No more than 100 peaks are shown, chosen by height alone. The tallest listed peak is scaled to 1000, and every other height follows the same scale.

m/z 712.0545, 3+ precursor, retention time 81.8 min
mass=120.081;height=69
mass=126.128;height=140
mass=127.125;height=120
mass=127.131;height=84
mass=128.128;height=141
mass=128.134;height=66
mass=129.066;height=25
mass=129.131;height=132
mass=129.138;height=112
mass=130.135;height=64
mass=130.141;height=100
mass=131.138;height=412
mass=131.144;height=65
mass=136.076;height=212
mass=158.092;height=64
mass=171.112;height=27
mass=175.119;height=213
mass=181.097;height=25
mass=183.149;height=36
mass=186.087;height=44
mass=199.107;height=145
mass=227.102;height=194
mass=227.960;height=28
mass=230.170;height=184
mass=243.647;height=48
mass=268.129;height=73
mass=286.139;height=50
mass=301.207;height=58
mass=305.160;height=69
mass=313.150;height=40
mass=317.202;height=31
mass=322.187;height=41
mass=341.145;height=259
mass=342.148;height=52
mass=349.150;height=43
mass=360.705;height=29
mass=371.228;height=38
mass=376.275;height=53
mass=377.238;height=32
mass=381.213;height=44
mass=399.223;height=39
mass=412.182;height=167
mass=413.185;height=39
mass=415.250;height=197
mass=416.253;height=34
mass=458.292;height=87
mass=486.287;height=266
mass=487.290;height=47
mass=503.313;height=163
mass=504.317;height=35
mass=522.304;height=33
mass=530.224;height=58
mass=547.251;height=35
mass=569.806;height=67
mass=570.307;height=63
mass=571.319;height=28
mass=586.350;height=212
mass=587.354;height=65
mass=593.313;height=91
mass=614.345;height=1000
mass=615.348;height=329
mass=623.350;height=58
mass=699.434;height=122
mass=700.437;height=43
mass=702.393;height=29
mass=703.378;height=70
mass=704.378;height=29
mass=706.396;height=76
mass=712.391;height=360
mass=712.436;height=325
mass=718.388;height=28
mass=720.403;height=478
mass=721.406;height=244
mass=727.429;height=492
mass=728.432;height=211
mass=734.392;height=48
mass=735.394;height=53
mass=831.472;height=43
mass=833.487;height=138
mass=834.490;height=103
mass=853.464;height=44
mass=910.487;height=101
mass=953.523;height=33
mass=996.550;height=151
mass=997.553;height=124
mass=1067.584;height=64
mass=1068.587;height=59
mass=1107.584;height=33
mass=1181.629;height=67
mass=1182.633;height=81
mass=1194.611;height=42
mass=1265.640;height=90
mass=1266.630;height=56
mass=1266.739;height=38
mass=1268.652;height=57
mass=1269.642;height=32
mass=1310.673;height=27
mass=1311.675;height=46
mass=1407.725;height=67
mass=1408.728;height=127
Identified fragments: 175.119 y1 +R | 322.187 y2 +F | 522.304 y4 +SI | 623.350 y5 +T | 720.403 y6 +P | 360.705 y6++ | 833.487 y7 +L | 996.550 y8 +Y | 1181.629 y10 +NA | 1310.673 y11 +E | 1407.725 y12 +P | 301.207 b1 +[+229.1629]-A | 415.250 b2 +N | 486.287 b3 +A | 614.345 b4 +Q | 727.429 b5 +I | 953.523 b7 +PE | 158.092 y1-NH3 | 305.160 y2-NH3 | 702.393 y6-H2O | 703.378 y6-NH3 | 458.292 a3 | 586.350 a4 | 699.434 a5 | 1067.584 prec++ | 171.112 PT-CO internal | 181.097 PT-H2O internal | 186.087 NA internal | 199.107 PT internal | 227.102 PE internal | 268.129 PTS-H2O internal | 286.139 PTS internal | 341.145 PEN internal | 349.150 NAY internal | 399.223 LPTS internal | 412.182 PENA internal | 120.081 immonium F | 136.076 immonium Y | 230.170 intact tag | 126.128 reporter ion | 127.125 reporter ion | 127.131 reporter ion | 128.128 reporter ion | 128.134 reporter ion | 129.131 reporter ion | 129.138 reporter ion | 130.135 reporter ion | 130.141 reporter ion | 131.138 reporter ion | 131.144 reporter ion | 342.148 PEN internal isotope | 413.185 PENA internal isotope | 416.253 b2 isotope | 487.290 b3 isotope | 587.354 a4 isotope | 615.348 b4 isotope | 700.437 a5 isotope | 704.378 y6-NH3 isotope | 721.406 y6 isotope | 728.432 b5 isotope | 834.490 y7 isotope | 997.553 y8 isotope | 1182.633 y10 isotope
Match: [+229.1629]-ANAQIPENAYLPTSIFR
Reliability: 0.99
Lower-ranked matches: -
Modifications: a TMT 6/10/11-plex tag on the N-terminus
Elemental formula: C94[13C]4H153N24[15N]O28
Share of listed intensity explained: 77%
Bonds covered: 14 of 16
Source protein: LD41821p (TwdlL, Q9VBD9)
Protein's organism: Drosophila melanogaster
Neutral mass: 2133.142 Da

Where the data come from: Sampled organism(s): Drosophila melanogaster. The sample: material: embryos; time: 18-24 h after egg laying; extract: anti-HA immunoprecipitation; mixed conditions: BRWD3-HA IP and Oregon-R control IP, 3 replicates each. The proteins were cleaved with trypsin. Measured on Orbitrap Fusion (HCD).